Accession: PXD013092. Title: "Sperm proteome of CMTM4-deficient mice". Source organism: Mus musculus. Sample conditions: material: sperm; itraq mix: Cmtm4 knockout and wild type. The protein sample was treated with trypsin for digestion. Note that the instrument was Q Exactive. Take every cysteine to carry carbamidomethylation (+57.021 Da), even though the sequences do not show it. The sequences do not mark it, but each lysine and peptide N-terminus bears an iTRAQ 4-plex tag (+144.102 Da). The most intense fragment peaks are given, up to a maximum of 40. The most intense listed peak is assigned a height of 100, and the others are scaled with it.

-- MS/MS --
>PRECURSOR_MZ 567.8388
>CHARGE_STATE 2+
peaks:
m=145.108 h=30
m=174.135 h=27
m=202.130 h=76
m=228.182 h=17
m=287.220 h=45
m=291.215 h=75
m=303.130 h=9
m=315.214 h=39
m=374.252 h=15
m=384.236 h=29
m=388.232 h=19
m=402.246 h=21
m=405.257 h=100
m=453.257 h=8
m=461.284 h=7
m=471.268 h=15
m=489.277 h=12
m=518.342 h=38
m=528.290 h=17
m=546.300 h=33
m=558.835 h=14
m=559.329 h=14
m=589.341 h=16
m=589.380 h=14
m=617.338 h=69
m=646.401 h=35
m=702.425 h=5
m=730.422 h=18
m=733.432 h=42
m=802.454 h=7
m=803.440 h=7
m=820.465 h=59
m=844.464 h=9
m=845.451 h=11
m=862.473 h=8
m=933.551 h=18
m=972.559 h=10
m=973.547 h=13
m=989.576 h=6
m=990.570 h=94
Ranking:
1. GLSSGAINK [very strong, 99%]
Share of listed intensity explained: 85%; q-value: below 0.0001; Source protein: Testis-specific serine/threonine-protein kinase 1 (Tssk1b, Q61241); Position in protein: 278-286; Precursor neutral mass: 1133.663 Da; Residues whose order the peaks leave open: none
Fragment matches: 291.215 (y_1) | 405.257 (y_2) | 518.342 (y_3) | 589.380 (y_4) | 646.401 (y_5) | 733.432 (y_6) | 820.465 (y_7) | 933.551 (y_8) | 202.130 (b_1) | 315.214 (b_2) | 402.246 (b_3) | 489.277 (b_4) | 546.300 (b_5) | 617.338 (b_6) | 730.422 (b_7) | 844.464 (b_8) | 388.232 (y_2-NH3) | 802.454 (y_7-H2O) | 803.440 (y_7-NH3) | 384.236 (b_3-H2O) | 471.268 (b_4-H2O) | 528.290 (b_5-H2O) | 174.135 (a_1) | 287.220 (a_2) | 374.252 (a_3) | 461.284 (a_4) | 589.341 (a_6) | 702.425 (a_7) | 558.835 (precursor-H2O++) | 559.329 (precursor-NH3++) | 303.130 (int. SSGA) | 145.108 (whole tag)